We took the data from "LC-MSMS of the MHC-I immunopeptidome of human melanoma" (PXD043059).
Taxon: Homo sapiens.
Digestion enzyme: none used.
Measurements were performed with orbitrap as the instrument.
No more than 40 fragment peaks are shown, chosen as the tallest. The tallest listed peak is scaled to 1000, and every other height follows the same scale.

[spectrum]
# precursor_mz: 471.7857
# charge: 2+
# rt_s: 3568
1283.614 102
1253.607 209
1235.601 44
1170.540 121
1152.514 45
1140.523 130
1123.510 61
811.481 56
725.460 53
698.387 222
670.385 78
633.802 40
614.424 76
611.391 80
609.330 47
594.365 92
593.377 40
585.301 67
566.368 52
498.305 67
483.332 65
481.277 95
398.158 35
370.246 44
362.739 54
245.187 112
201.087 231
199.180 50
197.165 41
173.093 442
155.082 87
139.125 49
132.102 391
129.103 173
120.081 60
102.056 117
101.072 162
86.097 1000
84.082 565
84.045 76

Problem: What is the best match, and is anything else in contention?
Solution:
1. AEQGKALLI (good, 95%)

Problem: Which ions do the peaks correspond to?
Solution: 86.097: imm(L/I); 84.082: imm(K-17); 173.093: a2; 132.102: y1; 201.087: b2; 698.387: b7; 101.072: imm(Q); 102.056: imm(E); 245.187: y2; 614.424: y6; 84.045: imm(E-18); 585.301: b6; 725.460: y7-17; 370.246: int GKAL

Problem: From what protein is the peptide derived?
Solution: E3 ubiquitin-protein ligase UBR3 (UBR3, Q6ZT12), residues 1729 to 1737.

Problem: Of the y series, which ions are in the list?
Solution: y1, y2 and y6.